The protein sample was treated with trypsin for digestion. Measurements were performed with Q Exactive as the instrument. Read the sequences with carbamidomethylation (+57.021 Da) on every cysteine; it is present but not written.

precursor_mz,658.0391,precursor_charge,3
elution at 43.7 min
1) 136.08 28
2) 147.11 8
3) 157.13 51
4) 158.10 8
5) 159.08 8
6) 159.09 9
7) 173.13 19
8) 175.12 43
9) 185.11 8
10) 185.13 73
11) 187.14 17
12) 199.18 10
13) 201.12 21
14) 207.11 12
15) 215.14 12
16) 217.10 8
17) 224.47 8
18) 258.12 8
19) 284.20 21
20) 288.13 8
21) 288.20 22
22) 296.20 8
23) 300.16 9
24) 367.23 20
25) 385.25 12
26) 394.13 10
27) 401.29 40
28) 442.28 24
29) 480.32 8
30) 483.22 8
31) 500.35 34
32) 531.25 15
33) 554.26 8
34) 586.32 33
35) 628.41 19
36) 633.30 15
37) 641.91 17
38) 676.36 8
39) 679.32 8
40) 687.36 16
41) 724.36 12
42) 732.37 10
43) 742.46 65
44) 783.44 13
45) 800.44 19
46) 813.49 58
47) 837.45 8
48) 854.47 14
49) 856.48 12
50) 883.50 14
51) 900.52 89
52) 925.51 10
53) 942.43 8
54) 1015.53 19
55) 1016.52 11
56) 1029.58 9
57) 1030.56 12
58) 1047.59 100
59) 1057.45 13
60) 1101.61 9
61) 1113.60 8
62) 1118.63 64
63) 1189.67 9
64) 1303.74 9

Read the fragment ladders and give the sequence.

Given a precursor m/z of 658.0391 and a charge of 3+, the neutral mass equals 1971.095 Da.

y series, C-terminal end first, starting from the mass of water plus a proton (19.018):
y1 175.12: +156.10 = R
y2 288.20: +113.08 = L/I
y3 401.29: +113.09 = L/I
y4 500.35: +99.06 = V
y5 628.41: +128.06 = Q
y6 742.46: +114.05 = N
y7 813.49: +71.03 = A
y8 900.52: +87.03 = S
y9 1047.59: +147.07 = F
y10 1118.63: +71.04 = A
y11 1189.67: +71.04 = A
Last y -> MH+ (whole peptide): 782.43 = a gap that this step does not resolve

Take a proton (1.007) as the start and read the b series from the N-terminus:
b2 185.13: +184.12 = a gap (could be A + L/I, in either order)
b3 284.20: +99.07 = V
b4 385.25: +101.05 = T
b? 783.44: +398.19 = a gap that this step does not resolve
b? 854.47: +71.03 = A
b? 925.51: +71.04 = A

Putting the steps together: <gap 184.12>VT<gap 398.19>AAFSANQVLLR. This is not a full sequence. Each L may be isoleucine.

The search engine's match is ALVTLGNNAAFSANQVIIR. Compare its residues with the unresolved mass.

The gap of 184.12 is AL, calculated 184.121.
The gap of 398.19 is LGNN, calculated 398.191.
Total: 1971.090 Da calculated, 1971.095 Da from the precursor.

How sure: confident, 99%
Labelled peaks: a2 157.13; internal SA 159.08; internal VT-CO 173.13; y1 175.12; b2 185.13; internal TL-CO 187.14; internal VT 201.12; internal TL 215.14; b3 284.20; y2 288.20; b4-H2O 367.23; b4 385.25; y3 401.29; b5-H2O 480.32; y4 500.35; y5 628.41; y6 742.46; b8 783.44; y7 813.49; b9-NH3 837.45; b9 854.47; y8-NH3 883.50; y8 900.52; b10 925.51; y9-H2O 1029.58; y9-NH3 1030.56; y9 1047.59; y10 1118.63; y11 1189.67